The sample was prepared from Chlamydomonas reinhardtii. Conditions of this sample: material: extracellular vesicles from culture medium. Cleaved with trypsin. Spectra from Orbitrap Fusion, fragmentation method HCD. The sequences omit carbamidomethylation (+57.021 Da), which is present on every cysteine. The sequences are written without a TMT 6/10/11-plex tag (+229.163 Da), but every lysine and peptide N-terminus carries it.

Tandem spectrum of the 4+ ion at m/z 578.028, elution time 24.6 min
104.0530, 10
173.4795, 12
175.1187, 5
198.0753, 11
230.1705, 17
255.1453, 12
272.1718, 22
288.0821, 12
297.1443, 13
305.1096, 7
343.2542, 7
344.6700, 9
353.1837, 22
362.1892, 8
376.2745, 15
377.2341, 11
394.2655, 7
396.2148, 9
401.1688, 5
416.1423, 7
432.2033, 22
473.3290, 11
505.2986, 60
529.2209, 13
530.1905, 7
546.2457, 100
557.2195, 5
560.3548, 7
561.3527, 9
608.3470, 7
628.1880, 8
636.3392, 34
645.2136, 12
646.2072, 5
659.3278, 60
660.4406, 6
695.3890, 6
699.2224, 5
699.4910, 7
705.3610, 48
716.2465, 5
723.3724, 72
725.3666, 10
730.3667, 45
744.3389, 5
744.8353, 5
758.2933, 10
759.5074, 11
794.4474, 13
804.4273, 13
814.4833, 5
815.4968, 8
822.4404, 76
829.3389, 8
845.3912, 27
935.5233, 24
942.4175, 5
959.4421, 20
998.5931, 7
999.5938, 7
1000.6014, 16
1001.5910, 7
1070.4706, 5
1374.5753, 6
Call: FQMSVIN(deam)GDQNDAINCPR, probability 90%
PTMs: deamidation on N7
Chemical formula: C93[13C]4H154N27[15N]O33S2
Monoisotopic mass: 2308.0779 Da
Bonds covered: 14 of 17
Interpreted peaks:
104.0530  M immonium
175.1187  y1
230.1705  intact tag
255.1453  y2-NH3
272.1718  y2
288.0821  int N(deam)GD
377.2341  b1
401.1688  int IN(deam)GD
416.1423  int N(deam)GDQ
432.2033  y3
505.2986  b2
529.2209  y4-NH3
546.2457  y4
608.3470  a3
636.3392  b3
659.3278  y5
705.3610  b4-H2O
723.3724  b4
730.3667  y6
744.3389  y13^2
744.8353  y13^2+i
794.4474  a5
804.4273  b5-H2O
822.4404  b5
845.3912  y7
935.5233  b6
942.4175  y8-NH3
959.4421  y8
1070.4706  y9-NH3
1374.5753  y12